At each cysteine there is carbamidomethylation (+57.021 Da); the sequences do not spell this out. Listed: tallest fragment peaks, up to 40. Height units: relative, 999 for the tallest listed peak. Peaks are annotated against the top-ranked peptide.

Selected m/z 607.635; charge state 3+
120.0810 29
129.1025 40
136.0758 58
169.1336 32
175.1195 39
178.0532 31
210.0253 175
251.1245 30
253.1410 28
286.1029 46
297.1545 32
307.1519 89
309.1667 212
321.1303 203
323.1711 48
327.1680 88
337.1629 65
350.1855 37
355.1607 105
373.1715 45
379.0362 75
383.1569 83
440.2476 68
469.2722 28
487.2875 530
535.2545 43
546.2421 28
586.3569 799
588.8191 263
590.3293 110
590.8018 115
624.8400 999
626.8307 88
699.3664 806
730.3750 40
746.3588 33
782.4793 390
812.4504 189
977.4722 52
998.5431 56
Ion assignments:
586.3569  y6
782.4793  y8
998.5431  y10
129.1025  y1-H2O
286.1029  b3-H2O
327.1680  internal PASA
373.1715  internal GVDT
440.2476  internal PASAL
136.0758  Imm-Y
Peptide: SSEAEYGVDTPVPASALK
Confidence: 60%

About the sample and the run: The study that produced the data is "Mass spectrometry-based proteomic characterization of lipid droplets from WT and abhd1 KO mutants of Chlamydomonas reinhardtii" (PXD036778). The sample originates from Chlamydomonas reinhardtii. Recorded for this sample: material: isolated lipid droplets; treatment: nitrogen starvation; genotype: abhd1-1 knockout. Digest: trypsin. Which instrument? Q Exactive HF.